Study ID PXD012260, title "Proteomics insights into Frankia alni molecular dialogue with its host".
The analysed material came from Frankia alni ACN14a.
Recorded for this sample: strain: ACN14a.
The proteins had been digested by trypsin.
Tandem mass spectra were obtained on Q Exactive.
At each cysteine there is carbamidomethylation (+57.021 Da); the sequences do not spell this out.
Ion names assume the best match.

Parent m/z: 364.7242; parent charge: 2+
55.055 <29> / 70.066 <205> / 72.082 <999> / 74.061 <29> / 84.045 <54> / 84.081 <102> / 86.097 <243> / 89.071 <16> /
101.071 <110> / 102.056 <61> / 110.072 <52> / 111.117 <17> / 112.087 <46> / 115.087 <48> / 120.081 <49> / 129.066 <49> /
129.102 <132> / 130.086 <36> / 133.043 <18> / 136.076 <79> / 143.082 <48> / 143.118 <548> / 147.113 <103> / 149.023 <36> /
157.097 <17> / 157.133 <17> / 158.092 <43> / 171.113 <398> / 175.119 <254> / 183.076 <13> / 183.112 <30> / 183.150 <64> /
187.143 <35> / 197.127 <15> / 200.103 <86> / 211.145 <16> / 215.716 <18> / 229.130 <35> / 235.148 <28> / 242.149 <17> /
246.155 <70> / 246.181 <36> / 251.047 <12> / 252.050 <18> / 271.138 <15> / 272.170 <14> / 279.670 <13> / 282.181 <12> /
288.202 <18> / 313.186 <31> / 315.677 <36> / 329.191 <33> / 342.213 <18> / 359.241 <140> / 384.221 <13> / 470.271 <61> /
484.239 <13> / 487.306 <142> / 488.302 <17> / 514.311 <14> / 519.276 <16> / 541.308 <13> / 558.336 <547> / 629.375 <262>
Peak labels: y1 +R (175.119) | y2 +A (246.155) | y3 +L (359.241) | y4 +Q (487.306) | y5 +A (558.336) | y5(2+) (279.670) | y6 +A (629.375) | b2 +VA (171.113) | b3 +A (242.149) | y1-NH3 (158.092) | y2-NH3 (229.130) | y3-NH3 (342.213) | y4-NH3 (470.271) | y5-NH3 (541.308) | a2 (143.118) | internal-AA-CO (115.087) | internal-AA (143.082) | internal-AQ (200.103) | internal-AAQ (271.138) | internal-AQL (313.186) | internal-AAQL (384.221) | immonium V (72.082) | immonium Q-NH3 (84.045) | immonium L/I (86.097) | immonium Q (101.071) | immonium R-NH3 (112.087)
Proposed peptide: VAAQLAR
Chance of being right: 99%
Next best: nothing close
Modified residues: none | Chemical formula: C31H57N11O9 | Theoretical neutral mass: 727.4341 Da | Mass error: -0.3 ppm | Explained intensity: 74% | Backbone bonds with an ion: 6 of 6 | Taxon: Frankia alni | Measured neutral mass: 727.434 Da